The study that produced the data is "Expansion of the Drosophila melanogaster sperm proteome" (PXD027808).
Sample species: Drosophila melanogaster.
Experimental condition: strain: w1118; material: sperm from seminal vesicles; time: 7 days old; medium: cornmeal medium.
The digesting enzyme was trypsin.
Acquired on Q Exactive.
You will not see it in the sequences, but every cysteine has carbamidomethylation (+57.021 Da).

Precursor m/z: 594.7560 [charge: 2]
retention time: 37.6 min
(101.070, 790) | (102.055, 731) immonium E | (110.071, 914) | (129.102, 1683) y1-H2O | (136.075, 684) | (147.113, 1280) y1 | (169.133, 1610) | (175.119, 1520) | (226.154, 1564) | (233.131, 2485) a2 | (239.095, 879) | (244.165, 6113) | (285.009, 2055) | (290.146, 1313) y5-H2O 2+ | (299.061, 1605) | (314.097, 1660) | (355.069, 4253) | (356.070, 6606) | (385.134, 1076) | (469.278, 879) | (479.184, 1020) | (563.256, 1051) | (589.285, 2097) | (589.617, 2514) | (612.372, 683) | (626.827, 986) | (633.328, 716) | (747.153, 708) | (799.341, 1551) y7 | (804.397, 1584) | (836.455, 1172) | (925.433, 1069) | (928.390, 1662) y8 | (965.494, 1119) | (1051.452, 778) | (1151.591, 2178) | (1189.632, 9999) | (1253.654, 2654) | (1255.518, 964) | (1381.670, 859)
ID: M(ox)IESDSEFSK
Conf.: 0.90
PTMs: oxidation on M1
Elemental formula: C49H77N11O21S
Monoisotopic mass: 1187.5016 Da
Cleavages seen: 3 of 9
Protein's organism: Drosophila melanogaster
Residues the ladder does not order: M1-I2, S4-S9